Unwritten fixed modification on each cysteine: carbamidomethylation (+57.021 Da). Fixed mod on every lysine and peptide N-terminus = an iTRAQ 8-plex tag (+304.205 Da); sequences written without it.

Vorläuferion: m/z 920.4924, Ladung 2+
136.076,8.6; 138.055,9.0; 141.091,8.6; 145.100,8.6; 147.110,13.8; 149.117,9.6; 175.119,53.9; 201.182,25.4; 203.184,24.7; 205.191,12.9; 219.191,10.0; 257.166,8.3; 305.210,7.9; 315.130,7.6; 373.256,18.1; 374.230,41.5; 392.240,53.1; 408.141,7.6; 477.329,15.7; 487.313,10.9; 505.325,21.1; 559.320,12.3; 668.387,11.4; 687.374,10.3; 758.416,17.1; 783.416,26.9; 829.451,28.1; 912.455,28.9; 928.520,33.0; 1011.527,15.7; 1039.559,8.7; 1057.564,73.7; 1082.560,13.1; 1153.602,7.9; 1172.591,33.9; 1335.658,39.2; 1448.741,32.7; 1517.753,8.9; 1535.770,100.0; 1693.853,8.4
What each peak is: y1 (175.119), y3 (373.256), y5 (559.320), y6 (687.374), y7 (758.416), y8 (829.451), y9 (928.520), y10 (1057.564), y11 (1172.591), y12 (1335.658), y13 (1448.741), b1 (392.240), b2 (505.325), b3 (668.387), b4 (783.416), b5 (912.455), b6 (1011.527), b7 (1082.560), b8 (1153.602), y10-H2O (1039.559), b2-H2O (487.313), a2 (477.329), internal QGE (315.130), internal YDE (408.141), imm Y (136.076), intact tag (305.210)
Peptide candidates:
1. SLYDEVAAQGEVVR (99%)
PTMs: only the fixed ones
Chemical formula: C73[13C]7H130N21[15N]O27
Error: +1.2 ppm
Intensity explained: 67%
Cleavages seen: 11 of 13
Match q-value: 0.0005
Source protein: Bifunctional glutamate/proline--tRNA ligase (EPRS1, A0A452FIH7)
Residues: 831-844
Organism: Capra hircus
Measured neutral mass: 1838.970 Da
Order not fixed by the main ion series: G10-E11

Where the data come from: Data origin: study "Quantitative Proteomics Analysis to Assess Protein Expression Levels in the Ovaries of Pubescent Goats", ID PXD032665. The analysed material came from Capra hircus. Conditions of this sample: strain: Anhui white goat; material: ovary; itraq mix: prepubertal and pubertal ovaries. Protease for the digest: trypsin. Mass spectrometer: Q Exactive HF.